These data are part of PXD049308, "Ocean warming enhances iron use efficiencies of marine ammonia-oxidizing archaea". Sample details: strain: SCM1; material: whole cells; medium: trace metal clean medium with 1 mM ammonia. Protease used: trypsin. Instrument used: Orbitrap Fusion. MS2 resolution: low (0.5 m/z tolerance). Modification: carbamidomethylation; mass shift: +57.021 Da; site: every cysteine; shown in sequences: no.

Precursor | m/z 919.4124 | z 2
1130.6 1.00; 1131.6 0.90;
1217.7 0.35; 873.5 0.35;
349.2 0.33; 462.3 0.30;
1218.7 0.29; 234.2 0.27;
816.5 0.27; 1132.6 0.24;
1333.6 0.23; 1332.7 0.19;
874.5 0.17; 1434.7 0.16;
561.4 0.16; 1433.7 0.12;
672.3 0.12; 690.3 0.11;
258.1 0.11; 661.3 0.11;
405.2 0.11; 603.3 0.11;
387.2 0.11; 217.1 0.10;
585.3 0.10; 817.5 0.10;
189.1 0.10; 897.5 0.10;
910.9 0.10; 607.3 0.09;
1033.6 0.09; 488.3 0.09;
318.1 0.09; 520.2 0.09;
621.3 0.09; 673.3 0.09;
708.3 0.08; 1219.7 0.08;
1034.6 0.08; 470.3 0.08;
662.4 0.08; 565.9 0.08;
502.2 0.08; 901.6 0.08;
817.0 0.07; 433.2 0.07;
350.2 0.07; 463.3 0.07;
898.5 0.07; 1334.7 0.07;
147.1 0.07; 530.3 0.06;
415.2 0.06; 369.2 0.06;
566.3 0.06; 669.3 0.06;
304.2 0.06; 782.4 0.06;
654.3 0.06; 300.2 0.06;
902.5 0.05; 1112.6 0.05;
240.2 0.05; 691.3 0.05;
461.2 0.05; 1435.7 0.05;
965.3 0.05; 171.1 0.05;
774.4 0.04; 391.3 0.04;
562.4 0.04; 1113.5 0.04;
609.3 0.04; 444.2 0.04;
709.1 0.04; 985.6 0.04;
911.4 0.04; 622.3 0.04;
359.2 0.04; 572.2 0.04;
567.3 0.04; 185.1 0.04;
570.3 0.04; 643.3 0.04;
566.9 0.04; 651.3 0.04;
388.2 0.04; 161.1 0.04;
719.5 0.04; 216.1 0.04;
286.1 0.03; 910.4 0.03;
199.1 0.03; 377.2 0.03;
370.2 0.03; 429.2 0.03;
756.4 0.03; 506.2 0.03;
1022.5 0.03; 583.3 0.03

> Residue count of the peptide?
18 residues long.

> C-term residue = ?
K, that is, lysine.

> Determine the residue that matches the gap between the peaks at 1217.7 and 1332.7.
Spacing 115.0 -> aspartate (D), residue mass 115.0.

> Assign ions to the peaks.
y1 +K	147.1
y2 +S	234.2
y3 +D	349.2
y4 +L	462.3
y5 +V	561.4
y6 +T	662.4
y7 +G	719.5
y8 +P	816.5
y9 +G	873.5
y10 +C	1033.6
y11 +P	1130.6
y11^2+	565.9
y12 +S	1217.7
y12^2+	609.3
y13 +D	1332.7
y14 +T	1433.7
b2 +TS	189.1
b4 +SE	405.2
b5 +T	506.2
b6 +D	621.3
b7 +S	708.3
b9 +PC	965.3
b10 +G	1022.5
y2-H2O	216.1
y2-NH3	217.1
y4-H2O	444.2
y11-H2O	1112.6
b2-H2O	171.1
b3-H2O	258.1
b4-H2O	387.2
b5-H2O	488.3
b6-H2O	603.3
b7-H2O	690.3
a2	161.1
a4	377.2
y3 iso1	350.2
y4 iso1	463.3
y5 iso1	562.4
b6 iso1	622.3
y9 iso1	874.5
y11 iso1	1131.6
y12 iso1	1218.7

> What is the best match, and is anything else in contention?
1. TSSETDSPCGPGTVLDSK: 99%